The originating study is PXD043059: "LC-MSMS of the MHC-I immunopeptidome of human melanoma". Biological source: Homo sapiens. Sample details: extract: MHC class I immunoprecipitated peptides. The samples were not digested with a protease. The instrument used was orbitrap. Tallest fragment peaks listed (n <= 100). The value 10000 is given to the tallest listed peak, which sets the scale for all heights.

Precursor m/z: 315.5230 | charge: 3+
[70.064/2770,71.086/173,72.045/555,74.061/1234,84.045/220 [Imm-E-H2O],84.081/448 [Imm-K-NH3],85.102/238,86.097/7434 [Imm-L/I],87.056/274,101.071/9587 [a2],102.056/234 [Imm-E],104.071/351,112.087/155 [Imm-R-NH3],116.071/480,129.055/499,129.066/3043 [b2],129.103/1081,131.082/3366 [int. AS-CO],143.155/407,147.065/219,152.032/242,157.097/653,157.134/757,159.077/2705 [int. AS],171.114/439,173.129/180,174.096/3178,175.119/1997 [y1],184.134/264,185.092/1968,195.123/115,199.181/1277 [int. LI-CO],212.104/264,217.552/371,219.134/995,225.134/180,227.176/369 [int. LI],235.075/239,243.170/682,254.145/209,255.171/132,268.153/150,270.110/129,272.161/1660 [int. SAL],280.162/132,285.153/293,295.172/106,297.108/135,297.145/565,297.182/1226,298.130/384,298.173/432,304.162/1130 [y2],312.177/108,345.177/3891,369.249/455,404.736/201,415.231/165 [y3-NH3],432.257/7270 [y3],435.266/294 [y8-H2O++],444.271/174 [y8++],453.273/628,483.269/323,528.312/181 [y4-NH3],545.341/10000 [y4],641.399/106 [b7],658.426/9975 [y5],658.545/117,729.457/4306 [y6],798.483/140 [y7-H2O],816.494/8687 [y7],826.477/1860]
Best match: GASALIKER
Confidence: confident, 99%
Matched intensity: 71%
Cleavages seen: 8 of 8
Order not shown by the fragments: none